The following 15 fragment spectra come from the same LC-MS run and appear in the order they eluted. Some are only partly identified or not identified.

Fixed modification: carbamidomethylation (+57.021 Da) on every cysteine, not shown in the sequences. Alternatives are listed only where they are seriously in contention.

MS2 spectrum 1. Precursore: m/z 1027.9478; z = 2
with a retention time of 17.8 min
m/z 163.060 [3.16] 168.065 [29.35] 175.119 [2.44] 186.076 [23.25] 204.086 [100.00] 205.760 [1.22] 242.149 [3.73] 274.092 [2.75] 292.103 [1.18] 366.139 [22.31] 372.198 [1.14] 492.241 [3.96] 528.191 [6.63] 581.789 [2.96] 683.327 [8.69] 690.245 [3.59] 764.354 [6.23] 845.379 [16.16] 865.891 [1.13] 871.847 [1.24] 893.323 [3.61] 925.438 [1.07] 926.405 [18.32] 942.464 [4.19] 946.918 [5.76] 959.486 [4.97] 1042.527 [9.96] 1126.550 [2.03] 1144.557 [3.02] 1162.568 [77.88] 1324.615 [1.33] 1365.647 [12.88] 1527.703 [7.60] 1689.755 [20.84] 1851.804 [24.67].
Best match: LQLSNDNR plus an N-glycan near 1095 Da; its composition is open
Confidence in the match: fairly confident, 90%
Fragment assignments: 168.065 [ox HexNAc-2H2O]; 175.119 [y1]; 186.076 [ox HexNAc-H2O]; 204.086 [ox HexNAc]; 242.149 [b2]; 366.139 [ox HexHexNAc]; 528.191 [ox Hex2HexNAc]; 581.789 [Y1^2]; 683.327 [Y2^2]; 764.354 [Y3^2]; 845.379 [Y4^2]; 926.405 [Y5^2]; 959.486 [Y0]; 1162.568 [Y1]; 1365.647 [Y2]; 1527.703 [Y3]; 1689.755 [Y4]; 1851.804 [Y5]

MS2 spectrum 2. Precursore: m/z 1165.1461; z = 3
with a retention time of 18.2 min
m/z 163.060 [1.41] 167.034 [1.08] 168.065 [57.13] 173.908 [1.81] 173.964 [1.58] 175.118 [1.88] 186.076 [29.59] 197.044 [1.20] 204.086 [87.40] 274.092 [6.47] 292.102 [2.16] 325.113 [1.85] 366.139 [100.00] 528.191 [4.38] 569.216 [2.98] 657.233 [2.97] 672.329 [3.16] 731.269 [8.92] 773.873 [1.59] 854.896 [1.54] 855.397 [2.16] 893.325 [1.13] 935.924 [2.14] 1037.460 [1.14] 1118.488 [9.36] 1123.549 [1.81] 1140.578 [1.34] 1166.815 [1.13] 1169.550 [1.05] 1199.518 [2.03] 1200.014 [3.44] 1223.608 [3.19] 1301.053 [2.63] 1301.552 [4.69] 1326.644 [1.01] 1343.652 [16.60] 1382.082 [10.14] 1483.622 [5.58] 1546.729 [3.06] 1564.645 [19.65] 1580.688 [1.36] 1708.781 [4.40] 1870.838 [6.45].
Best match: none found

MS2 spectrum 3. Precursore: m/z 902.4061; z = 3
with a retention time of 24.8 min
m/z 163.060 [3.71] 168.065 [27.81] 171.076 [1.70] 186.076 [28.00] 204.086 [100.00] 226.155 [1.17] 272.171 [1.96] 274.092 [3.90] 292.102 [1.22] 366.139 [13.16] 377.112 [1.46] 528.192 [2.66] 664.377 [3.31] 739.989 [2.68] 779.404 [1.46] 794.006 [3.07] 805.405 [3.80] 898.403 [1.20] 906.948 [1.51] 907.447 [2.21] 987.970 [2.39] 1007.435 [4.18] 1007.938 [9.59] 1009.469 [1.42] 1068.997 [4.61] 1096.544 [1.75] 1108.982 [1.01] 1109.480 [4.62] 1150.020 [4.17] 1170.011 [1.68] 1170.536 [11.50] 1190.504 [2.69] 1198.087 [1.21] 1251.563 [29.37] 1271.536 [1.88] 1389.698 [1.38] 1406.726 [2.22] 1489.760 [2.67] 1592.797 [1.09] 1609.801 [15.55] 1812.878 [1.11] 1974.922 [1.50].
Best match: GLNLTEDTYKPR plus an N-glycan near 1298 Da; its composition is open
Confidence in the match: fairly confident, 90%
Fragment assignments: 168.065 [ox HexNAc-2H2O]; 186.076 [ox HexNAc-H2O]; 204.086 [ox HexNAc]; 226.155 [int KP]; 272.171 [y2]; 366.139 [ox HexHexNAc]; 528.192 [ox Hex2HexNAc]; 664.377 [y5]; 779.404 [y6]; 805.405 [Y1^2]; 906.948 [Y2^2]; 907.447 [Y2^2 M+1]; 987.970 [Y3^2]; 1068.997 [Y4^2]; 1150.020 [Y5^2]; 1406.726 [Y0]; 1609.801 [Y1]; 1812.878 [Y2]; 1974.922 [Y3]

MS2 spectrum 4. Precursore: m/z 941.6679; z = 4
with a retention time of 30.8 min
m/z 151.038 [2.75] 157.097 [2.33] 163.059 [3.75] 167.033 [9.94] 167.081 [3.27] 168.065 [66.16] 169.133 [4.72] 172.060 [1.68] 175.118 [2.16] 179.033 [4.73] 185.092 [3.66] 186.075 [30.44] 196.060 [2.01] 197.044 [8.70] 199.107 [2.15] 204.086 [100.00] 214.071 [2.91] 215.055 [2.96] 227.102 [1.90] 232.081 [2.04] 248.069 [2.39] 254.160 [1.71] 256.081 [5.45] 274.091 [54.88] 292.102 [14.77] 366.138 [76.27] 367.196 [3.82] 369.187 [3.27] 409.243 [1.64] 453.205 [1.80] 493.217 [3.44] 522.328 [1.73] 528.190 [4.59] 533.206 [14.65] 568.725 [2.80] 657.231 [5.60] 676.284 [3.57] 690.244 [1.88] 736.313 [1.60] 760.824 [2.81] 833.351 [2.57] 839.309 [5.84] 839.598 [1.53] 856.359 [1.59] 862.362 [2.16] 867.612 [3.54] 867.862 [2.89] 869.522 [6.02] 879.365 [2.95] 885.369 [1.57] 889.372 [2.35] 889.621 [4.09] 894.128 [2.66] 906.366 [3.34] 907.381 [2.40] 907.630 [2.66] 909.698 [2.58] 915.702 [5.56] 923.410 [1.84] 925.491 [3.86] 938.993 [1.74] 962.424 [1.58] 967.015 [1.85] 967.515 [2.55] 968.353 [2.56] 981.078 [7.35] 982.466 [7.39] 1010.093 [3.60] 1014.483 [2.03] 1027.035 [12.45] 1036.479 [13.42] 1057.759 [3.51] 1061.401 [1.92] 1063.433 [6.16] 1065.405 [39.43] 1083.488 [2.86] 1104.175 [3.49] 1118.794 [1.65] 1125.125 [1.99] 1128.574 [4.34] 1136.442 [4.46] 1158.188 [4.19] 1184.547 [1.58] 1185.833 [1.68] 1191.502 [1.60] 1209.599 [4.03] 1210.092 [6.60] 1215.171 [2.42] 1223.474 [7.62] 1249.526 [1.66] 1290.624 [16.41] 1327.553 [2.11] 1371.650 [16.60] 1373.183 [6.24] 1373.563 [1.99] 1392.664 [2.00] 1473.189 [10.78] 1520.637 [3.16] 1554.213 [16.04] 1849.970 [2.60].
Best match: LSHDAN(HexNAc4Hex5NeuAc1)ETLPLHLYVK
Confidence in the match: fairly confident, 90%
Modifications: an N-glycan of composition HexNAc4Hex5NeuAc1 on N6; Intensity explained: 56%; Backbone bonds with an ion: 4 of 15; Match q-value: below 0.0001
Fragment assignments: 168.065 [ox HexNAc-2H2O]; 186.075 [ox HexNAc-H2O]; 204.086 [ox HexNAc]; 274.091 [ox NeuAc-H2O]; 292.102 [ox NeuAc]; 366.138 [ox HexHexNAc]; 409.243 [y3]; 453.205 [b4]; 522.328 [y4]; 528.190 [ox Hex2HexNAc]; 657.231 [ox HexHexNAcNeuAc]; 869.522 [y7]; 925.491 [Y0^2]; 1027.035 [Y1^2]; 1128.574 [Y2^2]; 1209.599 [Y3^2]; 1210.092 [Y3^2 M+1]; 1290.624 [Y4^2]; 1371.650 [Y5^2]; 1849.970 [Y0]

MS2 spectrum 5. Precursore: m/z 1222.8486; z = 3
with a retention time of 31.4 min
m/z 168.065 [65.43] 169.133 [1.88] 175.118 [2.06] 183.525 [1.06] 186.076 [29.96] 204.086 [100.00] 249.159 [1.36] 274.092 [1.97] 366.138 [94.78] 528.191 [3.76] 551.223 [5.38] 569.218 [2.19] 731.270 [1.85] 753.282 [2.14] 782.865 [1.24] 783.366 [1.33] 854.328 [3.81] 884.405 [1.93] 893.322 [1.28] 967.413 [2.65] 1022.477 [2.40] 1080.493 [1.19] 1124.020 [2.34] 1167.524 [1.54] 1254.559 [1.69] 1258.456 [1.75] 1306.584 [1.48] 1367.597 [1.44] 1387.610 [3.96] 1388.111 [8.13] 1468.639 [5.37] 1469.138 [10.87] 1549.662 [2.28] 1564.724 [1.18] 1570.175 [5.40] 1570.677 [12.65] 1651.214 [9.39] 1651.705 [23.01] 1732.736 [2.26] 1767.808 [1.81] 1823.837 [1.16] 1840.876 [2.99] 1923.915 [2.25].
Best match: YLPVN(HexNAc5Hex5)SSLLTSDCSER
Confidence in the match: fairly confident, 90%
Modifications: an N-glycan of composition HexNAc5Hex5 on N5; Intensity explained: 76%; Backbone bonds with an ion: 9 of 15; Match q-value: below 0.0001
Fragment assignments: 168.065 [ox HexNAc-2H2O]; 175.118 [y1]; 186.076 [ox HexNAc-H2O]; 204.086 [ox HexNAc]; 249.159 [a2]; 366.138 [ox HexHexNAc]; 528.191 [ox Hex2HexNAc]; 551.223 [y4]; 753.282 [y6]; 782.865 [y14^2]; 783.366 [y14^2 M+1]; 854.328 [y7]; 967.413 [y8]; 1022.477 [Y1^2]; 1080.493 [y9]; 1124.020 [Y2^2]; 1167.524 [y10]; 1254.559 [y11]; 1564.724 [y14]; 1840.876 [Y0]

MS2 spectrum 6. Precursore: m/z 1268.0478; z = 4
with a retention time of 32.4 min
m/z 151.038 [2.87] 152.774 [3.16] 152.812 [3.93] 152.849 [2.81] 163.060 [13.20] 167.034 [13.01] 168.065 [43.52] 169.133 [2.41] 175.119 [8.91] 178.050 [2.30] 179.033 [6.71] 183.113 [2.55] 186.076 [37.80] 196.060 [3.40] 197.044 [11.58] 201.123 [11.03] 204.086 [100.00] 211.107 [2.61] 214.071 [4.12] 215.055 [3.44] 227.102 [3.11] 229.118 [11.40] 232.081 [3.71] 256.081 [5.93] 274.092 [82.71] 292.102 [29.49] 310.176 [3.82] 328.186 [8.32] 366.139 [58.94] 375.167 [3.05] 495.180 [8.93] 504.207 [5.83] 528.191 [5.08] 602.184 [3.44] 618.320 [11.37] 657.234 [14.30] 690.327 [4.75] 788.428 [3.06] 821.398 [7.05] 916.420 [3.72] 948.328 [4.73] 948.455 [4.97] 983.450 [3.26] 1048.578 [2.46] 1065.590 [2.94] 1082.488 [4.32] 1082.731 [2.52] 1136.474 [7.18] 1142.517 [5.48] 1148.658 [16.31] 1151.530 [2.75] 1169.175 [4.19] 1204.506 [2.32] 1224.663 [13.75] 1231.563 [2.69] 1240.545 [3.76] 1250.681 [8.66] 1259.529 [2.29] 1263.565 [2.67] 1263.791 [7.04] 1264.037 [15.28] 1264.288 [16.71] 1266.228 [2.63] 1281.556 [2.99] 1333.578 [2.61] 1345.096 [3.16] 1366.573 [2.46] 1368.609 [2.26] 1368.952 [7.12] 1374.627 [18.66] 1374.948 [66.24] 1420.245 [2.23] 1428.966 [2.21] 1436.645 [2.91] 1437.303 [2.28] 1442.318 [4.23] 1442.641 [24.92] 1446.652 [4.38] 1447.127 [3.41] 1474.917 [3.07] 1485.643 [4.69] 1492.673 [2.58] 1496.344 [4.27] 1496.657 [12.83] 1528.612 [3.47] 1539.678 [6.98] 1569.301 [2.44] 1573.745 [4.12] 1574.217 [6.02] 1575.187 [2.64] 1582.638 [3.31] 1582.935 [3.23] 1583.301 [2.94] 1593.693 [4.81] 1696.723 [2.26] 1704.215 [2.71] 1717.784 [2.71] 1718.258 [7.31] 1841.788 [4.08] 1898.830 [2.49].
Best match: unidentified

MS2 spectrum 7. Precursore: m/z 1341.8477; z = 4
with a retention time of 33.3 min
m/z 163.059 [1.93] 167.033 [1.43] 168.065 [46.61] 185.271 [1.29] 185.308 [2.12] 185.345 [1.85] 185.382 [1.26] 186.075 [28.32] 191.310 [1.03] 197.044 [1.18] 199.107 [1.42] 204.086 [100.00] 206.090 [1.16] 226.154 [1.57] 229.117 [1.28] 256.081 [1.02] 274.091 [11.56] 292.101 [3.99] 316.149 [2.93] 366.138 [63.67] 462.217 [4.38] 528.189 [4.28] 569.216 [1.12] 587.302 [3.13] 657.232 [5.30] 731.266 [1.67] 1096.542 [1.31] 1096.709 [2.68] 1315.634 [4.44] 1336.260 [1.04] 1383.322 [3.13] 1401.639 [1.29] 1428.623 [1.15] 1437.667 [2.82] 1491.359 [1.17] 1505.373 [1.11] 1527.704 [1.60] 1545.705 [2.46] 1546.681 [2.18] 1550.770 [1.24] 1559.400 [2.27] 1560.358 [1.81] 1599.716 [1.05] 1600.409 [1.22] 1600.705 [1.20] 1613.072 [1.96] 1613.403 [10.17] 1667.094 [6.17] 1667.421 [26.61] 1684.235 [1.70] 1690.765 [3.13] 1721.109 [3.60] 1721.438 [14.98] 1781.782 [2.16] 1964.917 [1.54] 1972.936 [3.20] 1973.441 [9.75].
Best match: none found

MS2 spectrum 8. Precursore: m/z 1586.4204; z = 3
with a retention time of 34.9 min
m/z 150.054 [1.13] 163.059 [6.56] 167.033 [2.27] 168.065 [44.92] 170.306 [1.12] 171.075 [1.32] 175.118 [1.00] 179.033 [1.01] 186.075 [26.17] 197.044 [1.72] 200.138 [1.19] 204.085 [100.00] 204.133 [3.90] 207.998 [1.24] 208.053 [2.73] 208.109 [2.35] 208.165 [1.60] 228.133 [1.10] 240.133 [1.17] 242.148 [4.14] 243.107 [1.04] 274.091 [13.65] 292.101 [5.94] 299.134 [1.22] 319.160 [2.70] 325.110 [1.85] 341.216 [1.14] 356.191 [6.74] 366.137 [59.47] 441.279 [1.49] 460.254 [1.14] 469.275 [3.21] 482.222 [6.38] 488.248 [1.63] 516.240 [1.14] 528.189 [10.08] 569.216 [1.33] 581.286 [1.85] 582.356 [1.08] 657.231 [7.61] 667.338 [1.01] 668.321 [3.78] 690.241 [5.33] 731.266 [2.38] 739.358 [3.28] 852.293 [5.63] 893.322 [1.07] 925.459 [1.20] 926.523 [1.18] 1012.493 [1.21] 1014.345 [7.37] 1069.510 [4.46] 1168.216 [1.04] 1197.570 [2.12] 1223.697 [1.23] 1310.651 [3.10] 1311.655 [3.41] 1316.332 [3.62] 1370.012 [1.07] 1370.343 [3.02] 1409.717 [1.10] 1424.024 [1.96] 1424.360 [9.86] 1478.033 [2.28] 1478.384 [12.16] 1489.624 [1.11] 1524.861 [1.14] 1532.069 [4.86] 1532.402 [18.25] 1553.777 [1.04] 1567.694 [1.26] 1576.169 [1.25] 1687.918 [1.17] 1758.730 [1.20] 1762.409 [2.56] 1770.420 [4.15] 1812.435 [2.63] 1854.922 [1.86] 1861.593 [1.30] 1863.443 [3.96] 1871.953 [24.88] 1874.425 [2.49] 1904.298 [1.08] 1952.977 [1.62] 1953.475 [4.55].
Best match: IQNILSEKPTVTTVYANNGSVLQGSSVASVYDGK with an N-glycan of about 1216 Da, composition not settled, taking the precursor as the M+1 isotope peak
Confidence in the match: fairly confident, 90%
Fragment assignments: 168.065 [ox HexNAc-2H2O]; 186.075 [ox HexNAc-H2O]; 200.138 [int NI-CO]; 204.085 [ox HexNAc]; 204.133 [y2]; 228.133 [int NI]; 242.148 [b2]; 243.107 [int QN]; 319.160 [y3]; 341.216 [int NIL]; 356.191 [b3]; 366.137 [ox HexHexNAc]; 441.279 [a4]; 469.275 [b4]; 482.222 [y4]; 528.189 [ox Hex2HexNAc]; 581.286 [y5]; 582.356 [b5]; 668.321 [y6]; 739.358 [y7]; 925.459 [y9]; 926.523 [b8]; 1012.493 [y10]; 1069.510 [y11]; 1197.570 [y12]; 1223.697 [b11]; 1310.651 [y13]; 1311.655 [y13 M+1]; 1370.012 [Y3^3]; 1370.343 [Y3^3 M+1]; 1409.717 [y14]; 1424.024 [Y4^3]; 1478.033 [Y5^3]; 1524.861 [b14]; 1553.777 [y16]; 1687.918 [b15]; 1770.420 [Y0^2]; 1871.953 [Y1^2]

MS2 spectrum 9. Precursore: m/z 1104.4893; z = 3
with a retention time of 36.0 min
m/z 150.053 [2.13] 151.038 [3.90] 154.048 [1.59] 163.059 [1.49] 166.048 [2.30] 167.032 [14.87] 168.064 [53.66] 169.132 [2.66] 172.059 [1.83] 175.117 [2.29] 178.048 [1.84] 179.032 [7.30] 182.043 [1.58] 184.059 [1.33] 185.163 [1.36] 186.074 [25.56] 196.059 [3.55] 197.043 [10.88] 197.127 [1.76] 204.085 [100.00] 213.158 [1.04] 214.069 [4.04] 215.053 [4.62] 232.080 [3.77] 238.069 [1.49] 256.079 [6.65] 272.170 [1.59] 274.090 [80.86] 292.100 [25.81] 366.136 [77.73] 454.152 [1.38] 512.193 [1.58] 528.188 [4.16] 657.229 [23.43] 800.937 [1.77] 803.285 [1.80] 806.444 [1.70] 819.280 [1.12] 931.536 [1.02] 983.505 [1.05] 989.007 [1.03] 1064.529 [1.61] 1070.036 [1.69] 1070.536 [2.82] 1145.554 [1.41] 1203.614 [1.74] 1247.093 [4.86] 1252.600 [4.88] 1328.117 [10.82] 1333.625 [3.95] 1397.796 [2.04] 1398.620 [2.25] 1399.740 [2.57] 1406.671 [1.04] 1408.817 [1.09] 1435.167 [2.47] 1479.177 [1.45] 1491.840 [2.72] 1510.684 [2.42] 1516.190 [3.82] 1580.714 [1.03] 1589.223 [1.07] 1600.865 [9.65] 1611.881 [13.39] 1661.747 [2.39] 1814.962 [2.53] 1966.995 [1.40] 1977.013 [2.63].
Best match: unassigned

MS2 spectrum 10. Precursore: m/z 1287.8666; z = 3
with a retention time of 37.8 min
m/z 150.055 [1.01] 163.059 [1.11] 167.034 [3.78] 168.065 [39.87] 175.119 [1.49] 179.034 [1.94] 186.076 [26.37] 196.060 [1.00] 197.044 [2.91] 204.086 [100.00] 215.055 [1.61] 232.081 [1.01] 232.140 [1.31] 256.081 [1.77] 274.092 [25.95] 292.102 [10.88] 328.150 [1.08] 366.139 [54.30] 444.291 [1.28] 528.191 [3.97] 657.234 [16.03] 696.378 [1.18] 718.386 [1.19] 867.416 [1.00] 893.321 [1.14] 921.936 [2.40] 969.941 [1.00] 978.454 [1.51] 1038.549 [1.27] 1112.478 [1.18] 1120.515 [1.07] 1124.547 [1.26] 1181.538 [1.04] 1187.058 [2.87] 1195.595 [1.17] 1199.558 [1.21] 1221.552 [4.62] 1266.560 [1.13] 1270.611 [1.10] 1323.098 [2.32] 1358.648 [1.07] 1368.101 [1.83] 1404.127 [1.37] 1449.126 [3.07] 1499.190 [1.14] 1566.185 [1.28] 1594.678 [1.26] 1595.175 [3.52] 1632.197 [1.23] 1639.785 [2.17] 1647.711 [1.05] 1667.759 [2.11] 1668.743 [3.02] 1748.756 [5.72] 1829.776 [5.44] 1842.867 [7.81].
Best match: VTTYCNETMTGWVHDVLGR plus an N-glycan near 1623 Da; its composition is open
Confidence in the match: fairly confident, 90%
Fragment assignments: 168.065 [ox HexNAc-2H2O]; 175.119 [y1]; 186.076 [ox HexNAc-H2O]; 204.086 [ox HexNAc]; 232.140 [y2]; 366.139 [ox HexHexNAc]; 444.291 [y4]; 528.191 [ox Hex2HexNAc]; 696.378 [y6]; 1038.549 [y9]; 1221.552 [Y1^2]; 1323.098 [Y2^2]; 1404.127 [Y3^2]; 1566.185 [Y5^2]

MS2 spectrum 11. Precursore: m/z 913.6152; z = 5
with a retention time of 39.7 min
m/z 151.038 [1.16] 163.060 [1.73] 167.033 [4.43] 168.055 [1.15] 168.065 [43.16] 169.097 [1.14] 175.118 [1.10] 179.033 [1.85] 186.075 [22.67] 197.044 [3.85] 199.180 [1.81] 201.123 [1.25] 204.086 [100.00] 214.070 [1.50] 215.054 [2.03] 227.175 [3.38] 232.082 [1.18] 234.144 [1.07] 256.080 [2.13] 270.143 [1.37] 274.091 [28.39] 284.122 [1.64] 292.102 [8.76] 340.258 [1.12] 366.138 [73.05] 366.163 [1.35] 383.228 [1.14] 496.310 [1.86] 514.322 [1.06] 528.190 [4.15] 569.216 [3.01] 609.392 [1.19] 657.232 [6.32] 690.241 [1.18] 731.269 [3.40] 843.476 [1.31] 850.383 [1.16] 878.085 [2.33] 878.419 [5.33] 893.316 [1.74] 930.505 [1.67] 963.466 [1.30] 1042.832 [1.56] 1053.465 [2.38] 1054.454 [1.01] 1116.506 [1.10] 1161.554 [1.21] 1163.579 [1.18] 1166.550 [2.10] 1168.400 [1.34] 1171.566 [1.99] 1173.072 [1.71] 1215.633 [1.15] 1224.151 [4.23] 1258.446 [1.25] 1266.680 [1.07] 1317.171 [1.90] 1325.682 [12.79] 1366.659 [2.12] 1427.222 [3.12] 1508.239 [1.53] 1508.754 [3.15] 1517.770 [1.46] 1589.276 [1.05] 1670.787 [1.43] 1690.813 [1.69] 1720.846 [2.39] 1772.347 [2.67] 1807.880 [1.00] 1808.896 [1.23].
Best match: LLISSLSESPASVSILSQADN(HexNAc5Hex5NeuAc1)TSK
Confidence in the match: fairly confident, 90%
Modifications: an N-glycan of composition HexNAc5Hex5NeuAc1 on N21; Intensity explained: 81%; Backbone bonds with an ion: 9 of 23; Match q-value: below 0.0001
Fragment assignments: 168.065 [ox HexNAc-2H2O]; 169.097 [int PA]; 186.075 [ox HexNAc-H2O]; 199.180 [a2]; 201.123 [int IS]; 204.086 [ox HexNAc]; 227.175 [b2]; 234.144 [y2]; 274.091 [ox NeuAc-H2O]; 292.102 [ox NeuAc]; 340.258 [b3]; 366.138 [ox HexHexNAc]; 496.310 [b5-H2O]; 514.322 [b5]; 528.190 [ox Hex2HexNAc]; 609.392 [b6-H2O]; 657.232 [ox HexHexNAcNeuAc]; 843.476 [b8]; 850.383 [y8]; 930.505 [b9]; 963.466 [y9]; 1163.579 [y11]; 1224.151 [Y0^2]; 1266.680 [b13-H2O]; 1325.682 [Y1^2]; 1427.222 [Y2^2]; 1508.239 [Y3^2]; 1517.770 [y15]; 1589.276 [Y4^2]

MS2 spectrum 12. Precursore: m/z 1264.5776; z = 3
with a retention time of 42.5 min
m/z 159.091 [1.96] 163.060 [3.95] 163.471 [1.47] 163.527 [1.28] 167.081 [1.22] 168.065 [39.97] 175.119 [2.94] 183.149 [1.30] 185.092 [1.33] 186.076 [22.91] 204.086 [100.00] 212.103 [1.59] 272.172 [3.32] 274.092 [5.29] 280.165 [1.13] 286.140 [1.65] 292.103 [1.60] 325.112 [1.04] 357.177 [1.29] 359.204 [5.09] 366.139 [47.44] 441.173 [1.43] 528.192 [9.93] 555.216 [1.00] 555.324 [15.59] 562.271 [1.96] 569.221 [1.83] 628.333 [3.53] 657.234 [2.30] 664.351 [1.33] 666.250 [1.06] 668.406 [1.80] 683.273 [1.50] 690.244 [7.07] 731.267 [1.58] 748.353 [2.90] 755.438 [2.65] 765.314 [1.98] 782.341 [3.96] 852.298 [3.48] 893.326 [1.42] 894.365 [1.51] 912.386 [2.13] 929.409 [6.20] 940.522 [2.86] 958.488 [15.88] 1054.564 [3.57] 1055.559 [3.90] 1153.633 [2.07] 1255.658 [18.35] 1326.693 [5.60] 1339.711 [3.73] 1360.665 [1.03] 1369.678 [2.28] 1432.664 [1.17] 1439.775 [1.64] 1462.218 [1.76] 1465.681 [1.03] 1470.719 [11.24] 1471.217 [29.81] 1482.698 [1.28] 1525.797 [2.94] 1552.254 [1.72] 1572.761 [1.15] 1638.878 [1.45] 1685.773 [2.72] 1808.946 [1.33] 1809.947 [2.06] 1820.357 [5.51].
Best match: no confident match

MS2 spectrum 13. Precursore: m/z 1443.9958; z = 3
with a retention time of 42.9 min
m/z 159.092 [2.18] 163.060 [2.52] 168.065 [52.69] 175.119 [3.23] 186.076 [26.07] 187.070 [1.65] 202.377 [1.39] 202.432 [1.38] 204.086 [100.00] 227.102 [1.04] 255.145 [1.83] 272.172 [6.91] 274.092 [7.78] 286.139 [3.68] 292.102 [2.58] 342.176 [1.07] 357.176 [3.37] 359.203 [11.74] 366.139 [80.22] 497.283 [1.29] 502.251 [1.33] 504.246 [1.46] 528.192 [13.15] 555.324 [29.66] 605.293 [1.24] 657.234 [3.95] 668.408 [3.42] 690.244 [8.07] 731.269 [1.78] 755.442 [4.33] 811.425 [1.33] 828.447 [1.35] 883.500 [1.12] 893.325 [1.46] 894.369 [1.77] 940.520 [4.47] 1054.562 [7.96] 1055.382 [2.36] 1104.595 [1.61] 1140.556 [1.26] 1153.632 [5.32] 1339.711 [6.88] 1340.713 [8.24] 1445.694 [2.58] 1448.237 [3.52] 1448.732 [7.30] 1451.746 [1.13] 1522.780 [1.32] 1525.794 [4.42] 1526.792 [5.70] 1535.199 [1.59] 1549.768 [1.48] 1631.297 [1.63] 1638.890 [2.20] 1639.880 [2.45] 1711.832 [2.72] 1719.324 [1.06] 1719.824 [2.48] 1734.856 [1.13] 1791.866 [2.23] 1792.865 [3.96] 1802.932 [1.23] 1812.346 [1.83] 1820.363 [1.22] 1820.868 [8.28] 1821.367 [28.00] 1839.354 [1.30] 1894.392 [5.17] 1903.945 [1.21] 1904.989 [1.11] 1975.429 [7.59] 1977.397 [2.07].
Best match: no reliable match

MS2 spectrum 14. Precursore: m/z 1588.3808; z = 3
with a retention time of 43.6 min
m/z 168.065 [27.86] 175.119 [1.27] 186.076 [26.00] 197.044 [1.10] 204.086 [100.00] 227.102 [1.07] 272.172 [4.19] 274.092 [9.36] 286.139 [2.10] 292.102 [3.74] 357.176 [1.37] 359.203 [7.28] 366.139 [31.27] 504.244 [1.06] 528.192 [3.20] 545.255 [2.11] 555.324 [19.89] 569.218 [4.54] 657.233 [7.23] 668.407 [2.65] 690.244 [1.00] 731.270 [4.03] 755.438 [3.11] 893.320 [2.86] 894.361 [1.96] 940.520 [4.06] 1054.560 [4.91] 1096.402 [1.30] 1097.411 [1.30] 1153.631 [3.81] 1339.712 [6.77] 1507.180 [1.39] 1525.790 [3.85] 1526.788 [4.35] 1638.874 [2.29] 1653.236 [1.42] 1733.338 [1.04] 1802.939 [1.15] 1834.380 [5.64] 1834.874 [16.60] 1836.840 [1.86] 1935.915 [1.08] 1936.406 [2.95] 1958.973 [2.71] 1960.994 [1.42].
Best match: DAVAFTCEPEVQNTTYLWWVNGQSLPVSPR, glycosylated (about 1298 Da of glycan, composition uncertain)
Confidence in the match: fairly confident, 90%
Fragment assignments: 168.065 [ox HexNAc-2H2O]; 175.119 [y1]; 186.076 [ox HexNAc-H2O]; 204.086 [ox HexNAc]; 227.102 [int EP]; 272.172 [y2]; 286.139 [b3]; 357.176 [b4]; 359.203 [y3]; 366.139 [ox HexHexNAc]; 504.244 [b5]; 528.192 [ox Hex2HexNAc]; 555.324 [y5]; 668.407 [y6]; 755.438 [y7]; 894.361 [b8]; 940.520 [y9]; 1054.560 [y10]; 1153.631 [y11]; 1339.712 [y12]; 1525.790 [y13]; 1526.788 [y13 M+1]; 1638.874 [y14]; 1834.380 [Y1^2]; 1834.874 [Y1^2 M+1]; 1935.915 [Y2^2]; 1936.406 [Y2^2 M+1]

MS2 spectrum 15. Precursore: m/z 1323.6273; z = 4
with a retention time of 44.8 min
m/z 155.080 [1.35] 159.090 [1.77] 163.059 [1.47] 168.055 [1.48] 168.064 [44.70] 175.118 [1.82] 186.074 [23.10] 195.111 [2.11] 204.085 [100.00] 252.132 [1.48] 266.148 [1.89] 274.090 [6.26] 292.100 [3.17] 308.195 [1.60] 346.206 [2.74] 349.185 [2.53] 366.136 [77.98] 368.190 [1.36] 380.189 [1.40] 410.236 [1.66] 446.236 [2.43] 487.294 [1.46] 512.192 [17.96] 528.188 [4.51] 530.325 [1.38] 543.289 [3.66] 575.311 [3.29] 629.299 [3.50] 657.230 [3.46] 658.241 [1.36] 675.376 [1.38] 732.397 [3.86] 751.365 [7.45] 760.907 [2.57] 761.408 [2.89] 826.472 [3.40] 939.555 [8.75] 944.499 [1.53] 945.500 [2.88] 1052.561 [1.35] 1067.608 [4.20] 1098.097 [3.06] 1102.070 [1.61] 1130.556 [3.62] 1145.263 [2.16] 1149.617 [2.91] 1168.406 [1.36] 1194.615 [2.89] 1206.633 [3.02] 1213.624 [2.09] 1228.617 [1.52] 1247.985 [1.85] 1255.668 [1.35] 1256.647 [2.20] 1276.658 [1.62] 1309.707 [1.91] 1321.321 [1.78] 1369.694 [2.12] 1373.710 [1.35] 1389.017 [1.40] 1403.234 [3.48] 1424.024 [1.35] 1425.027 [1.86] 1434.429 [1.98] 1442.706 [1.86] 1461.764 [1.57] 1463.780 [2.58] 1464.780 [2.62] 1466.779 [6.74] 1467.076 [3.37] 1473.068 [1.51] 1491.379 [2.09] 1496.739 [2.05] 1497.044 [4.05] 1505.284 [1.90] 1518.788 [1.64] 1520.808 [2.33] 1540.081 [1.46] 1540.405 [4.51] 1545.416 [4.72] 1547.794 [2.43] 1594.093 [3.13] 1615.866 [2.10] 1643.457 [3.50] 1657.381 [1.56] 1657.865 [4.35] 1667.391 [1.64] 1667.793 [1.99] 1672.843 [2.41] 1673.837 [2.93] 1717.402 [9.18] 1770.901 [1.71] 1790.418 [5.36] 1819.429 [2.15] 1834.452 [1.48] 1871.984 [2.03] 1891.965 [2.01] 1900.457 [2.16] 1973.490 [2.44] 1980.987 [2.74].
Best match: TAGWNVPIGTLRPFLNWTGPPEPIEAAVAR with an N-glycan of about 2061 Da, composition not settled
Confidence in the match: fairly confident, 90%
Fragment assignments: 155.080 [b2-H2O]; 159.090 [immonium W]; 168.064 [ox HexNAc-2H2O]; 175.118 [y1]; 186.074 [ox HexNAc-H2O]; 195.111 [int PP]; 204.085 [ox HexNAc]; 252.132 [int GPP]; 366.136 [ox HexHexNAc]; 487.294 [y5]; 512.192 [ox HexHexNAcFuc]; 528.188 [ox Hex2HexNAc]; 575.311 [y11^2]; 629.299 [b6]; 826.472 [y8]; 1052.561 [y10]; 1145.263 [Y1^3]; 1149.617 [y11]; 1206.633 [y12]; 1520.808 [y28-H2O^2]; 1790.418 [Y1+Fuc^2]; 1891.965 [Y2+Fuc^2]; 1980.987 [Y4^2]

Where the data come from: enzyme=trypsin. The spectra were recorded with HCD fragmentation.